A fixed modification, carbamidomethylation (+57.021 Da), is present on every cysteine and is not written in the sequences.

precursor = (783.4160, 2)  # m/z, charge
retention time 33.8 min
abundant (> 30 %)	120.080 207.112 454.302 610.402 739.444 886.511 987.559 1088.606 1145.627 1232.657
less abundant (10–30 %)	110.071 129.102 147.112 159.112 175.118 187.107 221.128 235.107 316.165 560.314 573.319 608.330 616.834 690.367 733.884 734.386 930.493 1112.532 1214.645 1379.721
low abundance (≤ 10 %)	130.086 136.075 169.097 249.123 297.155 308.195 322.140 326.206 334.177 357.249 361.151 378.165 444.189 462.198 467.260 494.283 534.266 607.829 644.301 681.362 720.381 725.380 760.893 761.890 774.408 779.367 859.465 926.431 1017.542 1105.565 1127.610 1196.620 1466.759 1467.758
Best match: VSFSGTTFERPPLK (very strong, 99%)
Error: -4.8 ppm; Intensity explained: 84%; Bonds covered: 12 of 13; Measured neutral mass: 1564.817 Da
Ion assignments: 120.080 imm. F | 1145.627 y10 | 1232.657 y11 | 987.559 y8 | 886.511 y7 | 454.302 y4 | 739.444 y6 | 1088.606 y9 | 610.402 y5 | 207.112 int. SF-CO | 316.165 b3-H2O | 235.107 int. SF | 187.107 b2 | 690.367 y12^2+ | 734.386 y13^2+ iso1 | 616.834 y11^2+ | 1379.721 y12 | 1112.532 b10 | 159.112 a2 | 147.112 y1 | 733.884 y13^2+ | 1214.645 y11-H2O | 573.319 y10^2+ | 129.102 y1-H2O | 221.128 int. TF-CO | 608.330 y11-H2O^2+ iso1 | 322.140 int. SFS | 774.408 p-H2O^2+ | 1127.610 y10-H2O | 1467.758 y13 iso1 | 607.829 y11-H2O^2+ | 249.123 int. TF | 1466.759 y13 | 169.097 b2-H2O | 681.362 y12-H2O^2+ | 378.165 int. TFE | 357.249 y3 | 534.266 int. TFER | 130.086 y1-NH3 | 494.283 y8^2+ | 308.195 int. PPL | 334.177 b3

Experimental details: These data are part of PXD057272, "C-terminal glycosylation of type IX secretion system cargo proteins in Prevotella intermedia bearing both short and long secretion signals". The sample was taken from Prevotella intermedia ATCC 25611 = DSM 20706. The sample: strain: ATCC 25611; medium: brain-heart infusion and tryptic soy broth with hemin, vitamin K and cysteine; time: 24 h growth. Cleavage enzyme: trypsin. MS/MS acquired on Orbitrap Fusion Lumos.